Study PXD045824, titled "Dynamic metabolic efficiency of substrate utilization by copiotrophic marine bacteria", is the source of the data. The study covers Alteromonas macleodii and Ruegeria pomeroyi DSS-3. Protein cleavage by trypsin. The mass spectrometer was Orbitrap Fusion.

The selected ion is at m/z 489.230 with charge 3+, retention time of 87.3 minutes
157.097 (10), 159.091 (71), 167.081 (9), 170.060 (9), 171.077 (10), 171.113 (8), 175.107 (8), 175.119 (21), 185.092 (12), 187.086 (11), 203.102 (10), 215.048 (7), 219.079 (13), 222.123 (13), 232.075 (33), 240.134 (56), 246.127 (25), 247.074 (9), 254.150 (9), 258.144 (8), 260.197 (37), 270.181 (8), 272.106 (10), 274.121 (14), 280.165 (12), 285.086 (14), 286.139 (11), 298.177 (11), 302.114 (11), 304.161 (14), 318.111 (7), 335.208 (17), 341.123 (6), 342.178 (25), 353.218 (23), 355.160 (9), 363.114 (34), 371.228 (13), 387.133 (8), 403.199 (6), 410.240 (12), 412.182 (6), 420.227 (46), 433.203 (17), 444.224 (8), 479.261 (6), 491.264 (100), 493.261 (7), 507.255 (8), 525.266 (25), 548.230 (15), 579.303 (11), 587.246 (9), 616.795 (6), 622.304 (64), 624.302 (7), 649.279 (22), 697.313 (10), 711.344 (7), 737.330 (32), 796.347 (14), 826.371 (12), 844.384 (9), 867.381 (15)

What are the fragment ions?
260.197 y_2 +IK, 420.227 y_3 +C(+57.02), 491.264 y_4 +A, 622.304 y_5 +M, 737.330 y_6 +D, 548.230 y_9++ +GDW, 258.144 b_2 +EK, 371.228 b_3 +I, 844.384 b_7, 403.199 y_3-NH3, 240.134 b_2-H2O, 353.218 b_3-H2O, 410.240 b_4-H2O, 525.266 b_5-H2O, 711.344 b_6-H2O, 826.371 b_7-H2O, 171.113 int. IG, 219.079 int. DM-CO, 232.075 int. AC(+57.02), 246.127 int. C(+57.02)I-CO, 247.074 int. DM, 274.121 int. C(+57.02)I, 286.139 int. IGD, 302.114 int. DW, 318.111 int. DMA, 363.114 int. MAC(+57.02), 159.091 imm. W

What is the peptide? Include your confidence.
EKIGDWDMAC(+57.02)IK [99%]

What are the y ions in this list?
y2, y3, y4, y5, y6 and y9.

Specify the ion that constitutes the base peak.
For m/z 491.264, the assignment is y_4: the last 4 residues (ACIK), charge 1+.

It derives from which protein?
Invasion associated family protein (SPO1933, Q5LS37, Ruegeria pomeroyi), residues 81 to 92.

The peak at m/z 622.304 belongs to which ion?
The ion y_5 accounts for m/z 622.304: the last 5 residues (MACIK), charge 1+.